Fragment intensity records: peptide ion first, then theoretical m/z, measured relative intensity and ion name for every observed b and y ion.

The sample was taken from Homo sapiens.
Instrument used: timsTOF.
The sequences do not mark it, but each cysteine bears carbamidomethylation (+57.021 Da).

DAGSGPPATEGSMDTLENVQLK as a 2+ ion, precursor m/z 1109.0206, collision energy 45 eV
388.255	999	y3
485.199	516	b6
487.324	741	y4
601.367	741	y5
653.289	569	b8
730.409	505	y6
754.337	473	b9
843.493	601	y7
883.379	644	b10
940.401	494	b11
944.541	398	y8
1158.473	365	b13
1334.662	419	y12

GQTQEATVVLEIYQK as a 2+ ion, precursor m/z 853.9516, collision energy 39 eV
415.194	350	b4
438.235	435	y3
544.236	253	b5
551.319	999	y4
615.273	558	b6
680.361	597	y5
716.321	175	b7
793.445	668	y6
815.389	246	b8
892.514	182	y7
991.582	156	y8
1027.542	357	b10
1092.630	344	y9
1163.667	311	y10
1269.668	266	b12
1292.710	227	y11
1521.816	272	y13
1560.790	253	b14

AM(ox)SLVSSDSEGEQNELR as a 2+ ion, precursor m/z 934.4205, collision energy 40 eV
219.080	989	b2
288.203	720	y2
306.112	682	b3
417.246	451	y3
419.196	999	b4
518.264	701	b5
531.289	634	y4
659.347	442	y5
788.390	749	y6
807.355	519	b8
845.411	557	y7
974.454	259	y8
1023.430	586	b10
1061.486	672	y9
1263.545	269	y11
1337.553	317	b13
1350.577	509	y12
1449.645	355	y13

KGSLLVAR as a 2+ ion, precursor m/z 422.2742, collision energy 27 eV
246.156	79	y2
345.224	101	y3
386.240	104	b4
458.309	303	y4
499.324	115	b5
571.393	66	y5
598.392	45	b6
658.425	103	y6
669.429	231	b7
715.446	999	y7

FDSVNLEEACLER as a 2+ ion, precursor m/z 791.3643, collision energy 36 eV
263.103	237	b2
304.162	999	y2
350.135	747	b3
417.246	729	y3
563.246	252	b5
577.276	233	y4
648.313	403	y5
676.330	207	b6
777.356	599	y6
805.373	181	b7
906.399	637	y7
934.415	137	b8
1005.452	170	b9
1019.483	318	y8
1133.526	644	y9
1232.594	141	y10
1319.626	333	y11

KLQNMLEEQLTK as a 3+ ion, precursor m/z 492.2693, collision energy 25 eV
429.231	390	b7++
484.288	723	b4
489.303	641	y4
496.260	593	y8++
615.328	926	b5
618.346	650	y5
728.412	690	b6
747.388	999	y6
857.455	252	b7
860.472	690	y7

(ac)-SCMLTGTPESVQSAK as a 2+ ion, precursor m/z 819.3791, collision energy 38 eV
290.081	634	b2
305.182	346	y3
421.121	682	b3
433.241	720	y4
532.309	807	y5
534.205	538	b4
619.341	509	y6
635.253	547	b5
692.274	999	b6
793.322	778	b7
845.436	807	y8
946.484	989	y9
1003.505	250	y10
1104.553	557	y11
1217.637	384	y12

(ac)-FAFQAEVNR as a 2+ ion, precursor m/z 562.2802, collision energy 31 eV
261.123	430	b2
289.162	253	y2
388.230	527	y3
408.192	358	b3
517.273	405	y4
536.250	253	b4
588.310	999	y5
607.287	131	b5
716.369	759	y6
863.437	303	y7
934.474	599	y8

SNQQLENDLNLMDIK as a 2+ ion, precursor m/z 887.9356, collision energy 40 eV
260.197	874	y2
330.141	863	b3
375.224	336	y3
458.199	768	b4
506.264	939	y4
571.283	653	b5
619.348	859	y5
700.326	999	b6
733.391	196	y6
814.369	778	b7
846.475	874	y7
929.396	301	b8
961.502	477	y8
1042.480	191	b9
1075.545	883	y9
1156.523	427	b10
1204.588	462	y10
1269.607	146	b11
1317.672	191	y11
1400.647	241	b12
1445.730	186	y12
1628.758	301	b14

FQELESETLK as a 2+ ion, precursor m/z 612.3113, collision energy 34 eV
260.197	897	y2
276.134	344	b2
361.245	471	y3
405.177	503	b3
490.287	719	y4
518.261	827	b4
577.319	700	y5
706.362	662	y6
819.446	293	y7
948.488	999	y8
1076.547	344	y9

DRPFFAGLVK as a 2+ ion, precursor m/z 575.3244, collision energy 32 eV
246.181	287	y2
359.265	227	y3
416.287	149	y4
516.257	429	b4
634.392	294	y6
663.325	239	b5
734.362	179	b6
781.461	190	y7
791.383	701	b7
878.513	317	y8
904.468	999	b8
1003.536	697	b9